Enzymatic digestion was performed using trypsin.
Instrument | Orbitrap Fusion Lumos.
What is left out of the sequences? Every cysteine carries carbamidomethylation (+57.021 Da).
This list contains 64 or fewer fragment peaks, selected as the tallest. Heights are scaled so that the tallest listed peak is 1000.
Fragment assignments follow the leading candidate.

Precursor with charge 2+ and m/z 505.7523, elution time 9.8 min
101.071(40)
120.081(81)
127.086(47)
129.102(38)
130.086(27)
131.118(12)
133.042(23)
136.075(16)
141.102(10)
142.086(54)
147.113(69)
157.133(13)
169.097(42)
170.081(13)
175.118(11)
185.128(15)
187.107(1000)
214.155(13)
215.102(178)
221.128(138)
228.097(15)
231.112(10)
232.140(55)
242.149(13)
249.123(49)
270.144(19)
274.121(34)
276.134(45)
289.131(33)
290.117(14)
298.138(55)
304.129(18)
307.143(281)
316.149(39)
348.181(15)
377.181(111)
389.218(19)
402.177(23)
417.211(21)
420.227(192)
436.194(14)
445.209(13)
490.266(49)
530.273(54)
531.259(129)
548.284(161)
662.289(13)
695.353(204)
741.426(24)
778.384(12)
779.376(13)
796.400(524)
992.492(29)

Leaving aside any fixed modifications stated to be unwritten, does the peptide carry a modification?
The answer is no.

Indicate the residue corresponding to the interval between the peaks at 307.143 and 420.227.
The step is 113.084; leucine or isoleucine (L/I) has residue mass 113.084 and matches it.

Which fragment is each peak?
* 147.11 = y1 +K
* 307.14 = y2 +C
* 420.23 = y3 +L
* 548.28 = y4 +Q
* 695.35 = y5 +F
* 348.18 = y5++
* 796.40 = y6 +T
* 215.10 = b2 +DV
* 316.15 = b3 +T
* 129.10 = y1-H2O
* 130.09 = y1-NH3
* 289.13 = y2-H2O
* 290.12 = y2-NH3
* 530.27 = y4-H2O
* 531.26 = y4-NH3
* 778.38 = y6-H2O
* 779.38 = y6-NH3
* 298.14 = b3-H2O
* 445.21 = b4-H2O
* 187.11 = a2
* 214.16 = int(QL-CO)
* 221.13 = int(TF-CO)
* 231.11 = int(TF-H2O)
* 242.15 = int(QL)
* 249.12 = int(TF)
* 274.12 = int(LC)
* 276.13 = int(FQ)
* 377.18 = int(TFQ)
* 389.22 = int(FQL)
* 402.18 = int(QLC)
* 490.27 = int(TFQL)
* 101.07 = imm Q
* 120.08 = imm F
* 133.04 = imm C(cam)

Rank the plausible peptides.
1. DVTFQLCK: very high

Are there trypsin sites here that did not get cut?
No missed sites.